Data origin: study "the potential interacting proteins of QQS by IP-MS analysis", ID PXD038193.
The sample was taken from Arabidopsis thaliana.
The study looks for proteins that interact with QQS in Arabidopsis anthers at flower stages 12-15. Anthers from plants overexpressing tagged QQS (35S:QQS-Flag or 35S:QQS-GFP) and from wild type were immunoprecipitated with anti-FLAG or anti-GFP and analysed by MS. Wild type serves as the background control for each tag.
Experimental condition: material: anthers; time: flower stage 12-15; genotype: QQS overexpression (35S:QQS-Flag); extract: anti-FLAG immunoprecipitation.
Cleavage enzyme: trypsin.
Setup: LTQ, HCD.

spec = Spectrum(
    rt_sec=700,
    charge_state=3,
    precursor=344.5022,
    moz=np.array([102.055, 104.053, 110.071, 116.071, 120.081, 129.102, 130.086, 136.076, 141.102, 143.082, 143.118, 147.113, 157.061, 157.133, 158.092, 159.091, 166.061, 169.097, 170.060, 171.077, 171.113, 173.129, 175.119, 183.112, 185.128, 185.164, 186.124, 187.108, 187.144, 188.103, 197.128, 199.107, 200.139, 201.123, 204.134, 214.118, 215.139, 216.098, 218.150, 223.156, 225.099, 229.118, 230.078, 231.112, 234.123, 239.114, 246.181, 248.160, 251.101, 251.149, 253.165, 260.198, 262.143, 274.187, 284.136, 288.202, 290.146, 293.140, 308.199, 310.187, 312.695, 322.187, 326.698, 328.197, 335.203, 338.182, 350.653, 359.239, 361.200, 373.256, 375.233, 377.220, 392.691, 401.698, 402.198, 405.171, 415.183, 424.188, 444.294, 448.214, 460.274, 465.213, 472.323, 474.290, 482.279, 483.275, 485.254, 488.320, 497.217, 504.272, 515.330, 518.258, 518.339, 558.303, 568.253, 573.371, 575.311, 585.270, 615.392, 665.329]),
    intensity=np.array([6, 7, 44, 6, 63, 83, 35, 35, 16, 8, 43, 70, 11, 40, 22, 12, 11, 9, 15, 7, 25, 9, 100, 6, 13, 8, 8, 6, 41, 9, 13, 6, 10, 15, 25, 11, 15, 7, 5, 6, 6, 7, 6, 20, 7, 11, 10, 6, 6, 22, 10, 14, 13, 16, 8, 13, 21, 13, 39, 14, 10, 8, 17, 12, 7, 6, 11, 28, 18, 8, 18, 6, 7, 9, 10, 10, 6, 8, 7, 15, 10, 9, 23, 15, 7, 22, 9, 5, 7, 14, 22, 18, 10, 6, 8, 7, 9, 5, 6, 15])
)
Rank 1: ALFDHSGER
Reliability: 98%
Competing matches: none found
Mods: none
Chemical formula: C44H66N14O15
Calculated monoisotopic mass: 1030.4832 Da
Backbone bonds with an ion: 5 of 8
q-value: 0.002
Measured neutral mass: 1030.485 Da
Labelled peaks: 102.055 immonium E, 110.071 immonium H, 120.081 immonium F, 157.133 a2, 158.092 y1-17, 175.119 y1, 185.128 b2, 216.098 y4-17^2+, 284.136 y5-18^2+, 293.140 y5^2+, 350.653 y6^2+, 415.183 y7-18^2+, 424.188 y7^2+, 448.214 y4, 585.270 y5